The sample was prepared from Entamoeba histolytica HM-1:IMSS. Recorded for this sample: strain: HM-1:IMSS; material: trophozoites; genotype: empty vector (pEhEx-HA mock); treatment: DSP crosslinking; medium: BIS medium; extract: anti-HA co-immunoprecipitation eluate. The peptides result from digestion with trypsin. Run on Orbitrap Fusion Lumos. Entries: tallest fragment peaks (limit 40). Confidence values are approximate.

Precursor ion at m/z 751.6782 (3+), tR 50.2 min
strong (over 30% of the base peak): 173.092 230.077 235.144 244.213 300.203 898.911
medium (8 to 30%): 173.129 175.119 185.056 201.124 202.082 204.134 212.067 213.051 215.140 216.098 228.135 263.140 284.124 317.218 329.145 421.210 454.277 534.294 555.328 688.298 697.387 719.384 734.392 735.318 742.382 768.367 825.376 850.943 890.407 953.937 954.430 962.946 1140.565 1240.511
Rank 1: DNVQFDEAGHDNNELTHLGK
Confidence: high
Modified residues: none; Calculated mass: 2252.0094 Da; Bond coverage: 9 of 19; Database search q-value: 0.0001; From protein: Uncharacterized protein (EHI_015420, B1N399); Location: 166-185; Order not fixed by the main ion series: D1-N2, D6-H10, D11-L15, G19-K20
Ions assigned: [(202.082, "a2"), (204.134, "y2"), (212.067, "b2-H2O"), (213.051, "b2-NH3"), (215.140, "internal LT"), (228.135, "internal VQ"), (230.077, "b2"), (317.218, "y3"), (329.145, "b3"), (454.277, "y4"), (555.328, "y5"), (825.376, "y15(2+)"), (890.407, "y16-NH3(2+)"), (898.911, "y16(2+)"), (953.937, "y17-H2O(2+)"), (954.430, "y17-NH3(2+)"), (962.946, "y17(2+)"), (1140.565, "y10")]